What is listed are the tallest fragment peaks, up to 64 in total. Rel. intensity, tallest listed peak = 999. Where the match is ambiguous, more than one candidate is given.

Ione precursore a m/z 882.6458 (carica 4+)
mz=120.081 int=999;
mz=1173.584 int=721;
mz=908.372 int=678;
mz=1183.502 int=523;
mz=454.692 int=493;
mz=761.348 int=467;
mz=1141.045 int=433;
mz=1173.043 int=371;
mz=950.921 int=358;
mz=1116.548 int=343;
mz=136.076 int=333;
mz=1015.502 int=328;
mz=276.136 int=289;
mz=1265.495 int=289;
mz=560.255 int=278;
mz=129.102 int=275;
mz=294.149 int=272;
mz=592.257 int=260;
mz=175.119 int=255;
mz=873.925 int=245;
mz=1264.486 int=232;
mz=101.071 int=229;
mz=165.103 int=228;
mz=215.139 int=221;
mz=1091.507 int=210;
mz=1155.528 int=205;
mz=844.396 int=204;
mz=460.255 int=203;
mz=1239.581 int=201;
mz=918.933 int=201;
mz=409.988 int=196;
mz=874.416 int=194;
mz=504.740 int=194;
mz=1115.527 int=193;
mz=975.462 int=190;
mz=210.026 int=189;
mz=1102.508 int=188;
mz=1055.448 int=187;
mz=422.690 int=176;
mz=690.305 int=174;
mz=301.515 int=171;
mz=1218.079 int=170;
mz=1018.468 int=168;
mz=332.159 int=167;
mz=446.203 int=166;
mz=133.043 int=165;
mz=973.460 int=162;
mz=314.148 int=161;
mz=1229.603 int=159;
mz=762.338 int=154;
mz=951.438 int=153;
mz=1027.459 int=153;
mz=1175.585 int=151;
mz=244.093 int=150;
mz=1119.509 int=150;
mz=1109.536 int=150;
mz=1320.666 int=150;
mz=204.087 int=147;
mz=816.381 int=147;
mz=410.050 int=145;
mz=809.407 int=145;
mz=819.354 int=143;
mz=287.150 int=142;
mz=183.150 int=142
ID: FRC[+57.0215]PESMFQPSFLGM[+15.9949]ESAGIHETTYNSIM[+15.9949]K, good, 90%
Theoretical neutral mass: 3526.5666 Da
Explained intensity: 48%
Bonds covered: 9 of 29
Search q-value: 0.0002
Precursor neutral mass: 3526.554 Da
Order taken from the database: F1-E5, S6-M7, P10-L13, G14-I20, T23-I28, M29-K30
Fragment assignments: Imm-Q 101.071; Imm-F 120.081; y1-H2O 129.102; Imm-C(cam) 133.043; Imm-Y 136.076; y2-H2O 276.136; b2-NH3 287.150; y2 294.149; internal-PSF-H2O 314.148; internal-PSF 332.159; b3-H2O 446.203; b7²⁺ 454.692; b9²⁺ 592.257; b5 690.305; b7 908.372; y17-CH4SO²⁺ 918.933; y17²⁺ 950.921; y8 973.460; b8 1055.448; y9 1102.508; y20-H2O²⁺ 1115.527; y21-CH4SO²⁺ 1141.045; y21²⁺ 1173.043; b9 1183.502; y10 1239.581

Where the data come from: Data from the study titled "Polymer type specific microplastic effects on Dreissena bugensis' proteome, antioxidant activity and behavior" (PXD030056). The sample analysed here came from Dreissena rostriformis bugensis. Recorded for this sample: material: digestive gland. Digestion of the proteins employed trypsin. Run on Q Exactive HF-X.